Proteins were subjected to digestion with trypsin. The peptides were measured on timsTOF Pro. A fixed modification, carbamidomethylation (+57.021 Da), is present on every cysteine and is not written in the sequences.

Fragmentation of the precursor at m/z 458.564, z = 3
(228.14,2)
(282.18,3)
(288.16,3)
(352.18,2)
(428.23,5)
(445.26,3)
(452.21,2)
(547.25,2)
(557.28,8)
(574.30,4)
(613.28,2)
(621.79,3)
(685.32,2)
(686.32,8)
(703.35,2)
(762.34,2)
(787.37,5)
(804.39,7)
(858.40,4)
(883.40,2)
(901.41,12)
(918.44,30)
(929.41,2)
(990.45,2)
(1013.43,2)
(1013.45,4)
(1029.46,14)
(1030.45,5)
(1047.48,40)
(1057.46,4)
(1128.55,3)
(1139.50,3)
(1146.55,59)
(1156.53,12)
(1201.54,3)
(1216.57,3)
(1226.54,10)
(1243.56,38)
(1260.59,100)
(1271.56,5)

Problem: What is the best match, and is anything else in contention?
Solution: INVENTEENRR - 99%

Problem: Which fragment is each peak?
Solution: 228.14 b2 | 352.18 y5(2+) | 428.23 y3-NH3 | 445.26 y3 | 557.28 y4-NH3 | 574.30 y4 | 621.79 y10-H2O(2+) | 686.32 y5-NH3 | 703.35 y5 | 787.37 y6-NH3 | 804.39 y6 | 901.41 y7-NH3 | 918.44 y7 | 1029.46 y8-H2O | 1030.45 y8-NH3 | 1047.48 y8 | 1128.55 y9-H2O | 1146.55 y9 | 1243.56 y10-NH3 | 1260.59 y10

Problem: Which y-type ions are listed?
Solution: y3, y4, y5, y6, y7, y8, y9 and y10.